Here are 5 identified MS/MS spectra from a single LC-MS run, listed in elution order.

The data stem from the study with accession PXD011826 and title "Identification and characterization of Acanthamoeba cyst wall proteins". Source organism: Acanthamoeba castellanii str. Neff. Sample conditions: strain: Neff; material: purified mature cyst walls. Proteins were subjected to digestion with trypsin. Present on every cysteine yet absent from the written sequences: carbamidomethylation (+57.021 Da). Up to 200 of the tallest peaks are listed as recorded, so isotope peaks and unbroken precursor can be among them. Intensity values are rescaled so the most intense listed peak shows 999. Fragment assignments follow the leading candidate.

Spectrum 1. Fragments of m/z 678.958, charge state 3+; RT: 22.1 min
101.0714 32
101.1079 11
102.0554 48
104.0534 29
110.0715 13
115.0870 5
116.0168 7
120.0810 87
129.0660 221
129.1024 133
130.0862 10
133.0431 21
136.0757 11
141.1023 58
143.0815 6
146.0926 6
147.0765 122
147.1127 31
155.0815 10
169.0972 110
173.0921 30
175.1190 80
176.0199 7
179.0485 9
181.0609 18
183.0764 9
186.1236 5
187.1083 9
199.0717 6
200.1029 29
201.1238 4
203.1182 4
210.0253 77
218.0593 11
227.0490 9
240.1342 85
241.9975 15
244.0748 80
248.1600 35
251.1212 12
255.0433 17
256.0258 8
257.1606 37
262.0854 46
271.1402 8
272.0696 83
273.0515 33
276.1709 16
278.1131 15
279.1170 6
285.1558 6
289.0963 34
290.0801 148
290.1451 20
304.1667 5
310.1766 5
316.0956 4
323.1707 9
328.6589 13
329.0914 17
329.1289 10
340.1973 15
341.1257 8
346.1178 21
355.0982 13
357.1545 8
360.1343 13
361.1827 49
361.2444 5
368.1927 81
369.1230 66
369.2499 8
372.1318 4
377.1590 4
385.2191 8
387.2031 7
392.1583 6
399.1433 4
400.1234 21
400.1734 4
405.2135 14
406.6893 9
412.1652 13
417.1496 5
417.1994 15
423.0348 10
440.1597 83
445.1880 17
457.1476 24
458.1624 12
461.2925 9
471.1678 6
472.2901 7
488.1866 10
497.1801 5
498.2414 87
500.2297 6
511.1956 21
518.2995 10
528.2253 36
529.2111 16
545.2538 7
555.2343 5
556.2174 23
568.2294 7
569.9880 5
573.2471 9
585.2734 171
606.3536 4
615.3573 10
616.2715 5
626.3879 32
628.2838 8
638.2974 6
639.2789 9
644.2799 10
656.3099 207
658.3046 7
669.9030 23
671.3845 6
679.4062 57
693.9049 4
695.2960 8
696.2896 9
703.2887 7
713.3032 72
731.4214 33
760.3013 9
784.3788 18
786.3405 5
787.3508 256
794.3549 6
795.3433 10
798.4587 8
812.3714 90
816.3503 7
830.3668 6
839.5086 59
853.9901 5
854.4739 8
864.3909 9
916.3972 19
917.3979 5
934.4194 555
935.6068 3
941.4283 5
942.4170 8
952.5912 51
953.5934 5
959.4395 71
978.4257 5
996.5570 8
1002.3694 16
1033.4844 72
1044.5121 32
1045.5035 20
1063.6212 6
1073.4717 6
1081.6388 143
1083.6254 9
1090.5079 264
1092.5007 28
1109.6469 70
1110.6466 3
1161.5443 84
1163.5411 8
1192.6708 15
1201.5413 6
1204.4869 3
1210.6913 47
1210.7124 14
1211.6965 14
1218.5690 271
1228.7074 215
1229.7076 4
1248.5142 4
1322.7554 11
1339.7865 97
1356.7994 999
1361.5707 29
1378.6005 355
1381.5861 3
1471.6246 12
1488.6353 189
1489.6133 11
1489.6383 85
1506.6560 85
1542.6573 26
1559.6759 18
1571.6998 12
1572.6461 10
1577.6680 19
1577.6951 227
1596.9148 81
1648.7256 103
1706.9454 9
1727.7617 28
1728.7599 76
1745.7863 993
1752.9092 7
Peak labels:
  101.0714 Q immonium
  102.0554 a1
  104.0534 M immonium
  110.0715 H immonium
  115.0870 int. AA-CO
  120.0810 F immonium
  129.0660 int. GA
  133.0431 C(cam) immonium
  141.1023 int. PA-CO
  143.0815 int. AA
  169.0972 int. PA
  175.1190 y1
  200.1029 int. AQ
  218.0593 int. CG
  240.1342 int. PAA
  251.1212 int. FM-CO
  262.0854 a2
  271.1402 int. AAQ
  272.0696 b2-H2O
  279.1170 int. FM
  285.1558 int. GAGV
  289.0963 int. QC
  290.0801 b2
  290.1451 y2
  304.1667 int. GVF
  328.6589 y6^2
  329.1289 int. CPA
  346.1178 int. QCG
  360.1343 int. AQC
  361.1827 y3
  368.1927 int. PAAQ
  369.1230 b3-H2O
  440.1597 b4-H2O
  498.2414 y4
  511.1956 b5-H2O
  528.2253 int. PAAQC
  529.2111 b5
  585.2734 y5
  638.2974 y6-H2O
  639.2789 y6-NH3
  656.3099 y6
  787.3508 y7
  816.3503 y16-NH3^2
  864.3909 y17-H2O^2
  934.4194 y8
  1002.3694 b10
  1033.4844 y9
  1090.5079 y10
  1161.5443 y11
  1201.5413 y12-NH3
  1218.5690 y12
  1248.5142 b12
  1361.5707 y13-NH3
  1378.6005 y13
  1488.6353 y14-H2O
  1489.6383 y14-H2O isotope
  1506.6560 y14
  1559.6759 y15-H2O
  1577.6951 y15
  1648.7256 y16
  1727.7617 y17-H2O
  1728.7599 y17-NH3
  1745.7863 y17
Best candidate: ECPAAQCGAGVFMASHADR, probability 99%
Probably co-isolated: KFELGRPPALTK/2 at m/z 678.90, with y1 147.1127, y2 248.1600, b2 276.1709, y3 361.2444, b3 405.2135, b4 518.2995, y6 626.3879, b6 731.4214, y8 839.5086, y9 952.5912, b9 996.5570, y10 1081.6388, b10 1109.6469, b11 1210.6913, y11 1228.7074

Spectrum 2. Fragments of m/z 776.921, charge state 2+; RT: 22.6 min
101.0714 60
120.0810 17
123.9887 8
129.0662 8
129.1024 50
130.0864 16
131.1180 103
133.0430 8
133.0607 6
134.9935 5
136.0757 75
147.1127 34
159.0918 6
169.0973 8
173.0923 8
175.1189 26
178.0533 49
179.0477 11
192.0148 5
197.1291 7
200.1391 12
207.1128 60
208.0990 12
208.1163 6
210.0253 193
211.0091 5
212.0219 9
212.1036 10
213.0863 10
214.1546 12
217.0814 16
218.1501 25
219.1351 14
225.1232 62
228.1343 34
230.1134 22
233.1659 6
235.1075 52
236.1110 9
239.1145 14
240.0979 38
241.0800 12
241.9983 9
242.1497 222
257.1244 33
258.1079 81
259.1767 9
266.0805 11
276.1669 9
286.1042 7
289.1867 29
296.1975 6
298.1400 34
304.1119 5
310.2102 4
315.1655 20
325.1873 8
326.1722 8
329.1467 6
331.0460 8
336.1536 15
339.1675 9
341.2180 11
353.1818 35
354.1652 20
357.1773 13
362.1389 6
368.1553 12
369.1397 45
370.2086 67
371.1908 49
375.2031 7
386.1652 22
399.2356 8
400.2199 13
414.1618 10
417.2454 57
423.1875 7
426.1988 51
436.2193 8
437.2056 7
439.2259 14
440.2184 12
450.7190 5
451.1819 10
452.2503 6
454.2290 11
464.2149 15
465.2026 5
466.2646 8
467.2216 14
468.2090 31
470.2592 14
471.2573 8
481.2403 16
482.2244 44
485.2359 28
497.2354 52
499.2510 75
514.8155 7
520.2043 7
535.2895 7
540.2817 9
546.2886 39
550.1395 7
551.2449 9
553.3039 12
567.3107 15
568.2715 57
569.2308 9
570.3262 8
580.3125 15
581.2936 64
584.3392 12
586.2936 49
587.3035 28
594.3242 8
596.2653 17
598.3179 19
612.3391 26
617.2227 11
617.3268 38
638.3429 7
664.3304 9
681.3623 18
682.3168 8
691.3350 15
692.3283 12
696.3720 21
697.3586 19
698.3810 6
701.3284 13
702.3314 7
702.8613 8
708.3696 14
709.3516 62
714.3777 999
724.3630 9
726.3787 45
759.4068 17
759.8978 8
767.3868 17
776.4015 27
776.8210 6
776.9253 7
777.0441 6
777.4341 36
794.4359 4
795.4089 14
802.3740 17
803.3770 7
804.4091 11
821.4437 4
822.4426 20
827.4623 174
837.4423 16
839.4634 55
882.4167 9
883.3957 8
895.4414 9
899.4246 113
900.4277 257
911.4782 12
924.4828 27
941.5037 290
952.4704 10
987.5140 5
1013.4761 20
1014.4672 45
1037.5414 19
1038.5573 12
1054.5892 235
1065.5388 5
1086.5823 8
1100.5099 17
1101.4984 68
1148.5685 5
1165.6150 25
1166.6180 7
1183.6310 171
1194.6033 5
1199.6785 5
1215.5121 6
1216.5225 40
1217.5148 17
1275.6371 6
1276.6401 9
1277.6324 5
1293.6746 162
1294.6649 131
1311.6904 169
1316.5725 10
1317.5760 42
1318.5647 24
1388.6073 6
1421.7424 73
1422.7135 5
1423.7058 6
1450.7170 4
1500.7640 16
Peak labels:
  101.0714 Q immonium
  129.1024 y1-H2O
  130.0864 y1-NH3
  147.1127 y1
  169.0973 int. PA
  200.1391 y2-H2O
  214.1546 a2
  218.1501 y2
  225.1232 b2-NH3
  228.1343 int. LN
  230.1134 int. QE-CO
  240.0979 int. QE-H2O
  242.1497 b2
  257.1244 int. QQ
  258.1079 int. QE
  289.1867 y3
  298.1400 int. PAE
  325.1873 int. NIP
  329.1467 int. AEQ
  339.1675 int. ELN-H2O
  341.2180 int. LNI
  353.1818 b3-NH3
  357.1773 int. ELN
  368.1553 int. QQE-H2O
  370.2086 b3
  371.1908 int. QEL
  386.1652 int. QQE
  399.2356 y4-H2O
  400.2199 y4-NH3
  417.2454 y4
  426.1988 int. PAEQ
  470.2592 int. ELNI
  471.2573 a4
  481.2403 b4-H2O
  482.2244 b4-NH3
  485.2359 int. QELN
  497.2354 int. PAEQA
  499.2510 b4
  546.2886 y5
  568.2715 int. PAEQAA
  584.3392 a5
  594.3242 b5-H2O
  612.3391 b5
  617.3268 y6
  696.3720 y7-H2O
  697.3586 y7-NH3
  698.3810 a6
  708.3696 b6-H2O
  709.3516 b6-NH3
  714.3777 y7
  726.3787 b6
  776.9253 parent^2
  821.4437 b7-H2O
  822.4426 b7-NH3
  827.4623 y8
  839.4634 b7
  924.4828 y9-NH3
  941.5037 y9
  1054.5892 y10
  1165.6150 y11-H2O
  1166.6180 y11-H2O isotope
  1183.6310 y11
  1293.6746 y12-H2O
  1311.6904 y12
  1421.7424 y13-H2O
  1422.7135 y13-NH3
  1423.7058 y13-NH3 isotope
Best candidate: LQQELNIPAEQAAK, probability 99%

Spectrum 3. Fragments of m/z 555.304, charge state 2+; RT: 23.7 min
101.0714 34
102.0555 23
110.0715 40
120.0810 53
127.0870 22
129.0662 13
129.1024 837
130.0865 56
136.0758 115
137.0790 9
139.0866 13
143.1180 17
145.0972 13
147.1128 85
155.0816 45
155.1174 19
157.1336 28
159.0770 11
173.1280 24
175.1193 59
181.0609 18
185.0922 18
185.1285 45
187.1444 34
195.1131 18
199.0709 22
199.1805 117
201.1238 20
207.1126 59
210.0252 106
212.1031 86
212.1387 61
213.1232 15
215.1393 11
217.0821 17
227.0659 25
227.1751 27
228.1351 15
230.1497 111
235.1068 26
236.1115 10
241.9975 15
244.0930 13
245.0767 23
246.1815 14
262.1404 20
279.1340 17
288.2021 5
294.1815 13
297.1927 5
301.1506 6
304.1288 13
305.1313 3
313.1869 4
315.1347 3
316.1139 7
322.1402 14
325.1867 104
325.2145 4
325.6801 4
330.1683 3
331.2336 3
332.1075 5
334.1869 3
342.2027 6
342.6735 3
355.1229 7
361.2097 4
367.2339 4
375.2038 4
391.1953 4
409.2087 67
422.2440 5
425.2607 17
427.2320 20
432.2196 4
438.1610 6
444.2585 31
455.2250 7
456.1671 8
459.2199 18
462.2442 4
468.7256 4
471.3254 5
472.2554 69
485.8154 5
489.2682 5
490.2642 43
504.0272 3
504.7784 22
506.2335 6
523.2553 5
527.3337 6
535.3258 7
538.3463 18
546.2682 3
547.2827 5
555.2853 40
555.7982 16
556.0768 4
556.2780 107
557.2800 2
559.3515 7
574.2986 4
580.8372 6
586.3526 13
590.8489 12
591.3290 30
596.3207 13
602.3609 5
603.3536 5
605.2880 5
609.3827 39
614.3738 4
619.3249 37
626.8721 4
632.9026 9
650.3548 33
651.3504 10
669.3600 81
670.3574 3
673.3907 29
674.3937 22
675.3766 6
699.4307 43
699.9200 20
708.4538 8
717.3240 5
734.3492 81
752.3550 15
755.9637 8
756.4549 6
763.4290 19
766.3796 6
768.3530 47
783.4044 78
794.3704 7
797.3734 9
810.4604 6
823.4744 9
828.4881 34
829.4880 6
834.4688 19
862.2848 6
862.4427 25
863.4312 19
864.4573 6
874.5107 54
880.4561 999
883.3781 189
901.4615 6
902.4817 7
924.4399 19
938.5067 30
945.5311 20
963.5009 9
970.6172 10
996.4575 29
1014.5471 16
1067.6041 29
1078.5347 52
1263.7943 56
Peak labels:
  120.0810 F immonium
  129.1024 y1-H2O
  130.0865 y1-NH3
  147.1128 y1
  212.1387 b2-H2O
  213.1232 b2-NH3
  230.1497 b2
  262.1404 y2
  325.1867 int. PNL
  375.2038 int. NLF
  391.1953 y3-H2O
  409.2087 y3
  432.2196 y7-NH3^2
  472.2554 int. PNLF
  504.7784 y8^2
  523.2553 int. LFFD
  619.3249 int. PNLFF
  669.3600 y5
  670.3574 y5 isotope
  734.3492 int. PNLFFD
  766.3796 y6-NH3
  783.4044 y6
  862.4427 y7-H2O
  863.4312 y7-NH3
  880.4561 y7
  963.5009 b8
Best candidate: TKPNLFFDK, probability 99%

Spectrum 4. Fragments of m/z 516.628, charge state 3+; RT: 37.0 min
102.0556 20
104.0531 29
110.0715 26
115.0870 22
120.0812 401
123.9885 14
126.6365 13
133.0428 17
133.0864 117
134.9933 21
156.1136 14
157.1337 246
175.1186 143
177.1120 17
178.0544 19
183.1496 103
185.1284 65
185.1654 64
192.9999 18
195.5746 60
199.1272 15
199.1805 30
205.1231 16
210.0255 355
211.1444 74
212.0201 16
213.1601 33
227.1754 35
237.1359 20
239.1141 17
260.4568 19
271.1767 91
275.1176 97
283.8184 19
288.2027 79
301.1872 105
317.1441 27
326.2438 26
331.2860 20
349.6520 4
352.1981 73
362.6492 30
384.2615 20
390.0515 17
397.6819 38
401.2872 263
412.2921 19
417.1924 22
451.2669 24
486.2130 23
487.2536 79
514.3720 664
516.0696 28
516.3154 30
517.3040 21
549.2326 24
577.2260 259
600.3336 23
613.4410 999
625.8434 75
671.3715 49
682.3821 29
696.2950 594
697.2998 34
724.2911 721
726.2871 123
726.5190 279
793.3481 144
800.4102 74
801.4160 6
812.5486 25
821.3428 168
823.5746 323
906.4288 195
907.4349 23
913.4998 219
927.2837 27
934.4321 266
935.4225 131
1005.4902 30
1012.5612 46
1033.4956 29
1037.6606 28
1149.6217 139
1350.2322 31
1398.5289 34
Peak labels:
  102.0556 E immonium
  110.0715 H immonium
  157.1337 a2
  185.1284 b2
  301.1872 y3
  487.2536 y5
  600.3336 y6
  625.8434 y12^2
  671.3715 y7
  682.3821 y13^2
  800.4102 y8
  801.4160 y8 isotope
  913.4998 y9
  1012.5612 y10
  1149.6217 y11
Best candidate: ALLTHVLEALADGPK, probability 90%
Probably co-isolated: MRECFPLVILLR/3 at m/z 516.29, with y1 175.1186, y2 288.2027, y3 401.2872, b3 417.1924, y4 514.3720, b4 577.2260, y5 613.4410, b5 724.2911, y6 726.5190, b6 821.3428, y7 823.5746, b7 934.4321, b8 1033.4956

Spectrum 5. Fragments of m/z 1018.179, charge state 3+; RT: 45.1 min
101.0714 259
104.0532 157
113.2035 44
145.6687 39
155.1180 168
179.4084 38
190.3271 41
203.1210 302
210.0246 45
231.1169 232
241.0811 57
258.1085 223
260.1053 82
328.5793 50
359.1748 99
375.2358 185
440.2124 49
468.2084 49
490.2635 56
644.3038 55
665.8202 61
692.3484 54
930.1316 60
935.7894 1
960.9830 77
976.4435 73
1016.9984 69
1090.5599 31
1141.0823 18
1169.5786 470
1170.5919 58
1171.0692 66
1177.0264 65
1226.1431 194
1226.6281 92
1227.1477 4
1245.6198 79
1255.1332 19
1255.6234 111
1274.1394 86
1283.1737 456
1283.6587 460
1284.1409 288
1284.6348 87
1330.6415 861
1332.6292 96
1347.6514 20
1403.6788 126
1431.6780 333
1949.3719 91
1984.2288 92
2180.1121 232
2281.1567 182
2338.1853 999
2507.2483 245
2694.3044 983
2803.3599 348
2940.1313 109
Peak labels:
  101.0714 Q immonium
  104.0532 M immonium
  203.1210 a2
  231.1169 b2
  258.1085 int. QE
  260.1053 int. MQ
  359.1748 b3
  375.2358 y3
  490.2635 y4
  665.8202 y11^2
  976.4435 y8
  1090.5599 y18^2
  1141.0823 y19^2
  1169.5786 y20^2
  1226.1431 y21^2
  1245.6198 y22-H2O^2
  1274.1394 y23-H2O^2
  1283.1737 y23^2
  1330.6415 y11
  1431.6780 y12
  2180.1121 y18
  2281.1567 y19
  2338.1853 y20
  2694.3044 y24
Best candidate: VMQEGGLGTFLFDLLTPKEEEIDDVTR, probability 90%